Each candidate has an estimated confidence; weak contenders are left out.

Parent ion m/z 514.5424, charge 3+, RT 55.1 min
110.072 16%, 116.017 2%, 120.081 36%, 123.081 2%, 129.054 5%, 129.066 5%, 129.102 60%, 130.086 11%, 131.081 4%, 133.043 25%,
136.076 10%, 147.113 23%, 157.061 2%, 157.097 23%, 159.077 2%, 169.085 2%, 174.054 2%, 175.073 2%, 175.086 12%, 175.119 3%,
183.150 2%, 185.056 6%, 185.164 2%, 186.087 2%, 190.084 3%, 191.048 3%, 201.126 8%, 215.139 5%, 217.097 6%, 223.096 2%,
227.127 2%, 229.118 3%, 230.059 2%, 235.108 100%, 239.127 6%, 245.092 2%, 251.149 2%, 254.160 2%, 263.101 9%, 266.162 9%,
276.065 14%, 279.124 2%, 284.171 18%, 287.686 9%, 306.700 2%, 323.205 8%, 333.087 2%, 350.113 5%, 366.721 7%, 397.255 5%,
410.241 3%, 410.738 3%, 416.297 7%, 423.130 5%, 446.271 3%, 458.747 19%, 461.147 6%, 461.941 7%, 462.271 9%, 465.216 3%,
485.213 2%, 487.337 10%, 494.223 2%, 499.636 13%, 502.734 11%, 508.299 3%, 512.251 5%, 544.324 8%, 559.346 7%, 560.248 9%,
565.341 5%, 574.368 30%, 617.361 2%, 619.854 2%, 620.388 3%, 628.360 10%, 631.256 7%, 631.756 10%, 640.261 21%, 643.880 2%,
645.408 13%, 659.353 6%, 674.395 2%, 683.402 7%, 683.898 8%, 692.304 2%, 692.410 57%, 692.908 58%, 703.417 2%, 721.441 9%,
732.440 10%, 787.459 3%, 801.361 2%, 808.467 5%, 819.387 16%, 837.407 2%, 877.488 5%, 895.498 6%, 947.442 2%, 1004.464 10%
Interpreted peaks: 235.108 is a2 | 129.102 is y1-H2O | 120.081 is imm(F) | 133.043 is imm(C(cam)) | 147.113 is y1 | 640.261 is y10++ | 284.171 is y2 | 110.072 is imm(H) | 819.387 is y6 | 130.086 is y1-NH3 | 502.734 is y8++ | 631.756 is y10-NH3++ | 1004.464 is y8 | 263.101 is b2 | 560.248 is y9++ | 266.162 is y2-H2O | 544.324 is y4 | 631.256 is y10-H2O++ | 461.147 is internal C(+57.02)DGQ | 659.353 is y5 | 397.255 is y3 | 423.130 is b3 | 465.216 is y7-H2O++ | 245.092 is b2-H2O | 333.087 is internal C(+57.02)DG | 494.223 is y8-NH3++ | 947.442 is y7 | 801.361 is y6-H2O
Candidate peptides:
- DFC(+57.02)DGQC(+57.02)DFLHK (confident)
Mods: carbamidomethylation on C3 and carbamidomethylation on C7
Calculated monoisotopic mass: 1540.6075 Da
Precursor error: -1.4 ppm
Explained intensity: 46%
Backbone bonds with an ion: 10 of 11
Species: Homo sapiens
Observed mass: 1540.605 Da
Order not shown by the fragments: D1-F2

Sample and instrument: The sample is from Homo sapiens. Sample conditions: strain: U2OS; treatment: untreated; time: 0 h; extract: His10-SUMO-2 conjugate purification (denaturing). Protein digestion was performed with trypsin. Fragmentation | HCD.